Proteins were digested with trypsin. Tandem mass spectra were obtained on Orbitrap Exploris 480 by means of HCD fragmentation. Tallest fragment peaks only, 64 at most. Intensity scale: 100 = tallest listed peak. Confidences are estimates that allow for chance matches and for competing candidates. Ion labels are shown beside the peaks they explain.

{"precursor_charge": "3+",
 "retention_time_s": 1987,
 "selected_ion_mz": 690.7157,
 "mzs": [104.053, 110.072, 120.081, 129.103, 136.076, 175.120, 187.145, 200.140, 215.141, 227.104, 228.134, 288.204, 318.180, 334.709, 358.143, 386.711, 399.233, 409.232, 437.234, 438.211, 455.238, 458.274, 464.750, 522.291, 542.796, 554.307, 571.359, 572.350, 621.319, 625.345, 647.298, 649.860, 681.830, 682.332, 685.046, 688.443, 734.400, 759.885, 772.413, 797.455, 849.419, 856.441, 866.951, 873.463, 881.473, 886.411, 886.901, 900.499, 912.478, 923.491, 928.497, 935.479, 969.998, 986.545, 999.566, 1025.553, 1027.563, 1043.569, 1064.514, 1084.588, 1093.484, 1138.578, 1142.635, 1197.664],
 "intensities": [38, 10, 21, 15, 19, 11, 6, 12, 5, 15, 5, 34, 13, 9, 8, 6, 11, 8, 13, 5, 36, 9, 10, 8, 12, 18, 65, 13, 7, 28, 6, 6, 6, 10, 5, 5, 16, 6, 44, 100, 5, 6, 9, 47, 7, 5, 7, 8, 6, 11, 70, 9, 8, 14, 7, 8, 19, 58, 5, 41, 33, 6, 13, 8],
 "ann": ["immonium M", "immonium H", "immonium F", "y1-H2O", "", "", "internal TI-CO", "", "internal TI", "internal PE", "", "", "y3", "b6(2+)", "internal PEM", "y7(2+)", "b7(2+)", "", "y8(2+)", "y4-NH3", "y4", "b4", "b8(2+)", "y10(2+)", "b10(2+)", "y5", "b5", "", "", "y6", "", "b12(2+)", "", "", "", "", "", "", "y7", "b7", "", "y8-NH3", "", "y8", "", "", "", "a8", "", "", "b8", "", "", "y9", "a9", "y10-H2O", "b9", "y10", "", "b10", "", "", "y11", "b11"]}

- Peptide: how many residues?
  Its length is 19 residues.

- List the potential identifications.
  RSTILPEMVGLTFAVHNGK
Reliability: 99%
Other candidates: none close

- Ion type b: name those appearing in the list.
  b4, b5, b6, b7, b8, b9, b10, b11 and b12.

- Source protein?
  Small ribosomal subunit protein uS19 (rpsS, Q72CH6, Nitratidesulfovibrio vulgaris), residues 37 to 55.

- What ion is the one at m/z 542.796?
  m/z 542.796 is labelled b10(2+), which refers to the first 10 residues (RSTILPEMVG), charge 2+.

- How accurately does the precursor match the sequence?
  The calculated value is m/z 690.7103, and the resulting error is +7.8 ppm.